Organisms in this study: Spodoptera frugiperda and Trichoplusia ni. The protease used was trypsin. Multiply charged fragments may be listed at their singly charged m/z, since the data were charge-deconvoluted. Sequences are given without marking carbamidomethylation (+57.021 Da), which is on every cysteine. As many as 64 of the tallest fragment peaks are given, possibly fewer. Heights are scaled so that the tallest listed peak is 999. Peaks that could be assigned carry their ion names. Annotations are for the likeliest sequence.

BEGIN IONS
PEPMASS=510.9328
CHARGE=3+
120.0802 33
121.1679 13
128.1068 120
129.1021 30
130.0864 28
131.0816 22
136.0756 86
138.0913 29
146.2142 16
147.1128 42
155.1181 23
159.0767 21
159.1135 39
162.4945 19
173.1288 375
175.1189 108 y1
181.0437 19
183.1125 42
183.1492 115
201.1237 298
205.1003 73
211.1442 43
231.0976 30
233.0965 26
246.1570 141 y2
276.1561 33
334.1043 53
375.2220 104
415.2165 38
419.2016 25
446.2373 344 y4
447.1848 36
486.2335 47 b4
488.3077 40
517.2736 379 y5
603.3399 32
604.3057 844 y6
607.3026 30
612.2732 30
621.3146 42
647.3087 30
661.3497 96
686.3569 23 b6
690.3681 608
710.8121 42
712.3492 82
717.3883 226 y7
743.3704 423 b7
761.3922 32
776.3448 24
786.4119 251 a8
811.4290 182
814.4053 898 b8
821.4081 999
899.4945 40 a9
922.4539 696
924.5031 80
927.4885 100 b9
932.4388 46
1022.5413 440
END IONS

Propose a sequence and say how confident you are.
ERAELSGALSAAEAR
P(correct): 99%

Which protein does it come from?
Golgin subfamily A member 1 isoform X1 (LOC113501236, A0A7E5WBM3, Trichoplusia ni), residues 179 to 193.